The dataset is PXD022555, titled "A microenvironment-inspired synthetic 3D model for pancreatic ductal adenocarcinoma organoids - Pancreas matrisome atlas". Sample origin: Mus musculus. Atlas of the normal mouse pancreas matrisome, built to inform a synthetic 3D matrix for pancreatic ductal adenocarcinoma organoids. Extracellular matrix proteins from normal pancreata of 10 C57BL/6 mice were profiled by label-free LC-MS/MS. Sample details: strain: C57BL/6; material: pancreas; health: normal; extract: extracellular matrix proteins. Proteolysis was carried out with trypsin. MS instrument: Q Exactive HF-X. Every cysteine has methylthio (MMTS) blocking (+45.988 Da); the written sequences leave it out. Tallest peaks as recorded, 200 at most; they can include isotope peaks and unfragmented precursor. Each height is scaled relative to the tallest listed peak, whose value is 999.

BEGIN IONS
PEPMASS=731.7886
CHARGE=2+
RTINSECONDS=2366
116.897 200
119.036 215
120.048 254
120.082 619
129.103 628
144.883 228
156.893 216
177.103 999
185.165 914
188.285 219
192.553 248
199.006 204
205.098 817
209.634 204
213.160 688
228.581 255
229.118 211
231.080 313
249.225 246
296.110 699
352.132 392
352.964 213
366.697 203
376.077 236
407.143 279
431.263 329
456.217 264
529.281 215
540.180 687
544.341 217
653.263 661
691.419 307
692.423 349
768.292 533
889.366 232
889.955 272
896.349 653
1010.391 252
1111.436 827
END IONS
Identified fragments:
ion	m/z
y_2 +CK	296.110
y_4 +DE	540.180
y_5 +I	653.263
y_6 +D	768.292
y_8 +GA	896.349
y_9 +N	1010.391
y_10 +T	1111.436
b_2 +GF	205.098
b_3 +M(ox)	352.132
y_1-H2O	129.103
y_3-H2O	407.143
a_2	177.103
int DI	229.118
imm(F)	120.082
Match: GFM(ox)TNGADIDECK (secure)
Modifications: oxidation on M3
Calculated mass: 1461.5574 Da
Precursor mass error: +3.6 ppm
Explained intensity: 53%
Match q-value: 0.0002
Taxon: Mus musculus
Residues the ladder does not order: G1-F2, G6-A7, D10-E11, C12-K13